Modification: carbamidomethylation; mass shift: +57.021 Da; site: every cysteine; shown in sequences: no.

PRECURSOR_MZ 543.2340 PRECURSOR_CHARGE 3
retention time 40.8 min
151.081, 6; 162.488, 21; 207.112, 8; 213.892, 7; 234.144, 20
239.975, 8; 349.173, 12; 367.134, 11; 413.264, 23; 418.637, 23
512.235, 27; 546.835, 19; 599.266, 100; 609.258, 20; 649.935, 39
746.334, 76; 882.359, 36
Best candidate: GGHDLESGEFSYDSK
ID confidence: firm
Error: +0.2 ppm | Matched intensity: 66% | Backbone bonds with an ion: 7 of 14 | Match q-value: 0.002 | Measured neutral mass: 1626.680 Da | Stretches of unproven order: G1-D4, L5-E6, S7-E9, S14-K15
Peak annotations: 234.144 -> y2; 349.173 -> y3; 367.134 -> b4; 512.235 -> y4; 599.266 -> y5; 609.258 -> b6; 746.334 -> y6; 882.359 -> b9

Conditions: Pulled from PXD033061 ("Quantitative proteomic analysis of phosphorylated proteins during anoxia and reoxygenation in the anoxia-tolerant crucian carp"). Species: Carassius carassius. Experimental condition: material: brain; extract: phosphopeptides (TiO2 enrichment). Proteolysis was carried out with trypsin. Analysis was carried out on Q Exactive.